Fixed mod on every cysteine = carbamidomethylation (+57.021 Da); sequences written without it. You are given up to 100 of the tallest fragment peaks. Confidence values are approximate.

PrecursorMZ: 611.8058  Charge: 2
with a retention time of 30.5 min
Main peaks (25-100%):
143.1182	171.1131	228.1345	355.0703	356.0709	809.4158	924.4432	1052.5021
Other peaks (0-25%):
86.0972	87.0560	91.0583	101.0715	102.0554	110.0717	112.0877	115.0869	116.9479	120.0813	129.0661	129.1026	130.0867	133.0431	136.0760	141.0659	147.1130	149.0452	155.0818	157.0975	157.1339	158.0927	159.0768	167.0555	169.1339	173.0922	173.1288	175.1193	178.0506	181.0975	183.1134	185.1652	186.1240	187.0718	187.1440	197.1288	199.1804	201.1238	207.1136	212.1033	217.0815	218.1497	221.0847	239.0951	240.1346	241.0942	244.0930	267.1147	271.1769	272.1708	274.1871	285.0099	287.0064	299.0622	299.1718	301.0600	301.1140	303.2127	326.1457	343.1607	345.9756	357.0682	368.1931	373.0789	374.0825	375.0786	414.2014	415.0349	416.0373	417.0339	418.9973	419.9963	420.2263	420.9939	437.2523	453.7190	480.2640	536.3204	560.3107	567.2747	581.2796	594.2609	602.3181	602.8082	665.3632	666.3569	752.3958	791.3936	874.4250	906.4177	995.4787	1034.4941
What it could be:
* AVGAN[+0.9840]GSEVYVR: secure, 99%
Modifications: deamidation on N5
Monoisotopic mass: 1221.5990 Da
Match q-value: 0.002
Protein match: Citrate lyase (Moth_0400, Q2RLF5)
Protein's organism: Moorella thermoacetica
Labelled peaks: 101.07 [internal-GA-CO], 102.06 [immonium E], 112.09 [immonium R-NH3], 129.07 [internal-GA], 129.10 [internal-VG-CO], 136.08 [immonium Y], 143.12 [a2], 157.10 [internal-VG], 158.09 [y1-NH3], 159.08 [internal-AN[+0.9840]-CO], 171.11 [b2], 175.12 [y1], 187.07 [internal-AN[+0.9840]], 217.08 [internal-SE], 228.13 [b3], 244.09 [internal-GAN[+0.9840]], 271.18 [a4], 274.19 [y2], 299.17 [b4], 301.11 [internal-GAN[+0.9840]G], 343.16 [internal-VGAN[+0.9840]], 414.20 [b5], 420.23 [y3-NH3], 437.25 [y3], 453.72 [y8-H2O++], 536.32 [y4], 602.81 [precursor-H2O++], 665.36 [y5], 752.40 [y6], 809.42 [y7], 924.44 [y8], 995.48 [y9], 1034.49 [y10-H2O], 1052.50 [y10]

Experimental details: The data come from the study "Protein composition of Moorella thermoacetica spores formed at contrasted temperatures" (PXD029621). organism=Moorella thermoacetica ATCC 39073. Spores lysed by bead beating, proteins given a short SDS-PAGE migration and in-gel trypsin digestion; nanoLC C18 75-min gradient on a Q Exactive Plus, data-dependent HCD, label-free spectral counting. Recorded for this sample: strain: ATCC 39073; material: spores; treatment: sporulation at 55 °C; medium: meat liver agar; extract: total spore protein extract. enzyme=trypsin. Peptides were fragmented with HCD and the spectra were recorded on Exactive Plus.